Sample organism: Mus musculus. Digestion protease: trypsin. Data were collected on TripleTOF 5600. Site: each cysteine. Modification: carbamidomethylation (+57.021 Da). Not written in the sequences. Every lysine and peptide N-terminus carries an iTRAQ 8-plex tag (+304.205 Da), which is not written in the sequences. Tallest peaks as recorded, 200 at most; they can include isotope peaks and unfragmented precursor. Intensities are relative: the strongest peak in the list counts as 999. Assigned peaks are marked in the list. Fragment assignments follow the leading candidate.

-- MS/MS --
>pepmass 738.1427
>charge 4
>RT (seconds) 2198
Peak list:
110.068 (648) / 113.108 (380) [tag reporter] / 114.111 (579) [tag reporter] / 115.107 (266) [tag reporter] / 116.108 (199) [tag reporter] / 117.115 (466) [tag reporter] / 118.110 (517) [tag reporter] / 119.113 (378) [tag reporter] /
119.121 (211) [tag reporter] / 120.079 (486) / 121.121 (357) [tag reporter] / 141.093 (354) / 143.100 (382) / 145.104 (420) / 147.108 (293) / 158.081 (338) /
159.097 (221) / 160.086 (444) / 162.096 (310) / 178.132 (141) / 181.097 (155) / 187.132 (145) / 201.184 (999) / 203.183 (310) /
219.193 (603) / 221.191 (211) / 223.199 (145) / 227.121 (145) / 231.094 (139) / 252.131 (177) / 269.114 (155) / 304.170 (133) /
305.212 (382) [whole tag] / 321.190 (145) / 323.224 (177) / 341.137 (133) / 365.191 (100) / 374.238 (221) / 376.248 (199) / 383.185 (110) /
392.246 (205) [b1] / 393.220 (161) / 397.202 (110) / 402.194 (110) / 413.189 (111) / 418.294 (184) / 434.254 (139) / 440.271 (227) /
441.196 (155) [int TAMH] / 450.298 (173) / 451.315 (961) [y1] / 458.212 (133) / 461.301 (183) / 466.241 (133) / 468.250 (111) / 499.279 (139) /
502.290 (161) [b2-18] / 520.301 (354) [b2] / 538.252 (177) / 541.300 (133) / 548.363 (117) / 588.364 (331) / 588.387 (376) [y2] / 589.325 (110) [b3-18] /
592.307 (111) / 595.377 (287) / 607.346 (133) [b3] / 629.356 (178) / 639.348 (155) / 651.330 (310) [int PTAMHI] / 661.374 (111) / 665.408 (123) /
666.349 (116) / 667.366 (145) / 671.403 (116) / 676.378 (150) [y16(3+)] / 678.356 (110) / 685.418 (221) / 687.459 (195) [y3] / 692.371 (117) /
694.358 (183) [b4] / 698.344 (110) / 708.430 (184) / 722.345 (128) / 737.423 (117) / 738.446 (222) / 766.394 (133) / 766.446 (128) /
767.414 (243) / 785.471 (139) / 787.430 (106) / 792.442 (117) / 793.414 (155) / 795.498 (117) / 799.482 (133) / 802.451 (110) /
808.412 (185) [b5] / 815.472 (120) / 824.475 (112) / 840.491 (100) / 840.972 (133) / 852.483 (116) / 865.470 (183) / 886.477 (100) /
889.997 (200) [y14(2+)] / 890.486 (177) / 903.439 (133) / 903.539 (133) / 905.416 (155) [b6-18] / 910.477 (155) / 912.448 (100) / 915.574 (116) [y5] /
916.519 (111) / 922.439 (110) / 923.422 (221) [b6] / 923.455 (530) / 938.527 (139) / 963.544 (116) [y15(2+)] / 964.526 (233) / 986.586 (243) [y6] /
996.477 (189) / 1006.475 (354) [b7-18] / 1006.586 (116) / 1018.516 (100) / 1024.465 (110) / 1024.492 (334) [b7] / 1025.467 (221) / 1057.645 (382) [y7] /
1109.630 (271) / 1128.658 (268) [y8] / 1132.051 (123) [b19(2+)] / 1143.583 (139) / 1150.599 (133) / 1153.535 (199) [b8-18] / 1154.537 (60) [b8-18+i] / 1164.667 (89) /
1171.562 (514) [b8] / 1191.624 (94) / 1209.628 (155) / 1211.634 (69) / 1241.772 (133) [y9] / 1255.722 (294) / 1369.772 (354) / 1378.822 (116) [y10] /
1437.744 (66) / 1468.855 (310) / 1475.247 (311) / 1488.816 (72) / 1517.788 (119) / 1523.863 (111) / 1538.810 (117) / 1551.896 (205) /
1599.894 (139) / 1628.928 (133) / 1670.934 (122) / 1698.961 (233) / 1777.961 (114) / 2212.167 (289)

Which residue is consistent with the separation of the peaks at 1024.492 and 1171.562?
Gap 147.070: phenylalanine (F), residue mass 147.068.

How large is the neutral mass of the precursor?
2948.542 Da, the result of (m/z minus 1.00728) times 4.

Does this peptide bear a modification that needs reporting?
The answer is no.

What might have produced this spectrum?
  SQSSNDTFPTAMHIAAAVEVHK	99%